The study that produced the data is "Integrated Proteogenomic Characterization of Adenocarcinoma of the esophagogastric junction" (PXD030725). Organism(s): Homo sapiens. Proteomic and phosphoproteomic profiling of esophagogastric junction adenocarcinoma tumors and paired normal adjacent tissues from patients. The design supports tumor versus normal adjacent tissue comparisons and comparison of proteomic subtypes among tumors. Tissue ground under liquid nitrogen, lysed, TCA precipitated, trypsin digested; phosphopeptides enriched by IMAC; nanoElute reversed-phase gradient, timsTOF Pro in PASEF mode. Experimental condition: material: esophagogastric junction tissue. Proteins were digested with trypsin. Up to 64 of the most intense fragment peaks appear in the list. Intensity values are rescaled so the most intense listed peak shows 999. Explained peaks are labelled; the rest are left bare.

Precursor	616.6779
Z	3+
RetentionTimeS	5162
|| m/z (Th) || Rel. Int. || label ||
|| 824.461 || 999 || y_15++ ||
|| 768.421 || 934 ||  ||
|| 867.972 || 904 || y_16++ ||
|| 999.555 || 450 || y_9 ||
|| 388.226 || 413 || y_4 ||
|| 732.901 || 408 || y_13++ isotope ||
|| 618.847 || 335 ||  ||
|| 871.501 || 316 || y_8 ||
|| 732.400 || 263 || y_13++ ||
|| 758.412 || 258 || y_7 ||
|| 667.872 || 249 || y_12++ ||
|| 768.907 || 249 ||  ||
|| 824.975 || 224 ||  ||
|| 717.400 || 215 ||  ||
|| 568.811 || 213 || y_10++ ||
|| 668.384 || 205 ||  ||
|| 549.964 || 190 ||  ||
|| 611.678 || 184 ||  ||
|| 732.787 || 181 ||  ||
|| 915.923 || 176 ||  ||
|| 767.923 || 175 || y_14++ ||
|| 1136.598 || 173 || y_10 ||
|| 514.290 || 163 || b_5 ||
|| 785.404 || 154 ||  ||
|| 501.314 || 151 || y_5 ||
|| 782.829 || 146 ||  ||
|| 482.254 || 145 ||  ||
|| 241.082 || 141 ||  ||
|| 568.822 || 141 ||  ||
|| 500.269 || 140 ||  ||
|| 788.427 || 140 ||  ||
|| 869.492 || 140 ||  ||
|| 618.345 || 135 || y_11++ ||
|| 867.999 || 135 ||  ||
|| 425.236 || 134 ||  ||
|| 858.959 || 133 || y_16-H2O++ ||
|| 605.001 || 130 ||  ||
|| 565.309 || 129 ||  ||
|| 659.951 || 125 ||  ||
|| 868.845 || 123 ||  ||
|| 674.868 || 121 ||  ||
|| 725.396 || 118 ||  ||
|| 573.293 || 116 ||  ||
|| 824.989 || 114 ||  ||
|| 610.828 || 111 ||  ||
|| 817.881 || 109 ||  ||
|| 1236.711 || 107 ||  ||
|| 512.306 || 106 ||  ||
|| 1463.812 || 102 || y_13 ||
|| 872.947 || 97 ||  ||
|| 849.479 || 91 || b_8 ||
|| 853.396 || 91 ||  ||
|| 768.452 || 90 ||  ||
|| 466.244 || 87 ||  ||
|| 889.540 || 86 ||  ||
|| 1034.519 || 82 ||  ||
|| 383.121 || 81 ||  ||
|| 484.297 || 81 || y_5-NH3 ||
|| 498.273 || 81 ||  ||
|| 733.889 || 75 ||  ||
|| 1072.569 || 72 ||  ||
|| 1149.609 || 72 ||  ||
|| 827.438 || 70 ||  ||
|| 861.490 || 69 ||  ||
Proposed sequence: LSIAEVVHQLQEIAAAR (confidence 0.99)
Formula: C81H138N24O25; Monoisotopic mass: 1847.0265 Da; Explained intensity: 46%; Bond coverage: 12 of 16; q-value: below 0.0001; Measured neutral mass: 1847.012 Da; Order taken from the database: Q11-E12, A14-R17